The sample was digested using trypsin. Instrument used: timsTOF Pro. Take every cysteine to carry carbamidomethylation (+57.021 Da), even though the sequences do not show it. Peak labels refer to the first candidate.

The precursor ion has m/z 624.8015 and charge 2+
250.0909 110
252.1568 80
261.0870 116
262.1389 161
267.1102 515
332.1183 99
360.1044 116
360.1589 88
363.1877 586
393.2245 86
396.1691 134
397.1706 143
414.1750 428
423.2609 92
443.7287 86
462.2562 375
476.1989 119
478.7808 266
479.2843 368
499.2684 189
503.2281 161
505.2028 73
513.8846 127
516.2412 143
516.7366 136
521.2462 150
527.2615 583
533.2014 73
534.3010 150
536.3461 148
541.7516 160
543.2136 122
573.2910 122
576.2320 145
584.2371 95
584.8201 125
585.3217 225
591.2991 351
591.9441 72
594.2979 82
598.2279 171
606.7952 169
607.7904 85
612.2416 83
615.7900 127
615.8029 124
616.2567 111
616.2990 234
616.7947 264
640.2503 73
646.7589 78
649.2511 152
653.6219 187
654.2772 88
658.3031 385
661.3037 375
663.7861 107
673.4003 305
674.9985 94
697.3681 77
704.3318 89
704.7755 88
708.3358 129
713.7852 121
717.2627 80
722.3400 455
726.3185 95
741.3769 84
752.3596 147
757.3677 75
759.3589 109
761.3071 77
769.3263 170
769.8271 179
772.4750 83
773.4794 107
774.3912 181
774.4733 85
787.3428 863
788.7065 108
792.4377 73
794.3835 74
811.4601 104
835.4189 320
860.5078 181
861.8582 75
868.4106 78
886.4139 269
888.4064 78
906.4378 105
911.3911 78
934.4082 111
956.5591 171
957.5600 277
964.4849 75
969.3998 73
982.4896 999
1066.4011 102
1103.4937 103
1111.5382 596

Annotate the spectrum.
y2+ +DK (262.1389); y3+ +T (363.1877); y4+ +V (462.2562); y5+ +E (591.2991); y6+ +M (722.3400); y7+ +I (835.4189); y8+ +F (982.4896); y9+ +E (1111.5382); b2+ +HE (267.1102); b3+ +F (414.1750); b4+ +I (527.2615); b5+ +M (658.3031); b6+ +E (787.3428); b7+ +V (886.4139); y5-H2O+ (573.2910); y6-H2O+ (704.3318); y8-H2O+ (964.4849); b3-H2O+ (396.1691); b6-H2O+ (769.3263); b7-H2O+ (868.4106); a4+ (499.2684); p-H2O++ (615.7900); MEV internal (360.1589); EFIM internal (521.2462)

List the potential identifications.
HEFIMEVTDK
Estimated probability: 0.99
Also possible: none found

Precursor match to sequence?
Since the calculated m/z is 624.8001, the error works out to +2.3 ppm.